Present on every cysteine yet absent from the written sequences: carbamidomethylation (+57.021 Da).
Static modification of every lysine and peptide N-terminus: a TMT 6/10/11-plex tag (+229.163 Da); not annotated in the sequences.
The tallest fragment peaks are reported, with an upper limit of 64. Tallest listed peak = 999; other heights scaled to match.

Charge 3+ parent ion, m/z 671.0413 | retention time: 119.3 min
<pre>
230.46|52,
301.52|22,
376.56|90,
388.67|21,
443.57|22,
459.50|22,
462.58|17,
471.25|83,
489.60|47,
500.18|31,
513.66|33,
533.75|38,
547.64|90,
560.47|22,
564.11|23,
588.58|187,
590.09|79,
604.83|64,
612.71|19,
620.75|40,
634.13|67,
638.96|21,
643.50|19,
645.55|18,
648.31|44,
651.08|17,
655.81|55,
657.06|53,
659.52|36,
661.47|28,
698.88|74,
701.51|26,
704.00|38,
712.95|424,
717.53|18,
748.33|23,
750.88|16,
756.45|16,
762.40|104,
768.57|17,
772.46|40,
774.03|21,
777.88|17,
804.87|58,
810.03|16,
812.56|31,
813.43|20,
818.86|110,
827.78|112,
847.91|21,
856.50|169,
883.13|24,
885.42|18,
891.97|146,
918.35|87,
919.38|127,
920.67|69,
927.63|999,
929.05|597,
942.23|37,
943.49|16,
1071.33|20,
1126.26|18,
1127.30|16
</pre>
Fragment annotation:
b1 301.52
y1 376.56
b7²⁺ 443.57
b3 459.50
y2 489.60
b9²⁺ 547.64
y8²⁺ 564.11
y3 or b4 588.58
y9²⁺ 620.75
b5 701.51
b6 772.46
y5 804.87
y13²⁺ 812.56
b14²⁺ 818.86
Potential peptides:
1. ASAELALGENSEVLK and a sodium ion in place of a proton (+21.982 Da), position not fixed by the fragments 0.40
2. anything else 0.60
Precursor neutral mass: 2010.102 Da

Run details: The biological material was derived from Homo sapiens. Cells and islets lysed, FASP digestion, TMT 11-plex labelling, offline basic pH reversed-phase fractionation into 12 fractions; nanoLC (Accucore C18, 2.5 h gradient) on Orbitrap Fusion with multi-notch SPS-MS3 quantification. Experimental condition: run type: fraction series; material: hiPSC-derived pancreatic endocrine cells and adult pancreatic islets (mixed in TMT pool); extract: basic pH reversed-phase peptide fraction. For digestion, trypsin was used. Note that the data were acquired on Orbitrap Fusion with CID fragmentation. Fragment masses are of low resolution, good to about 0.5 m/z.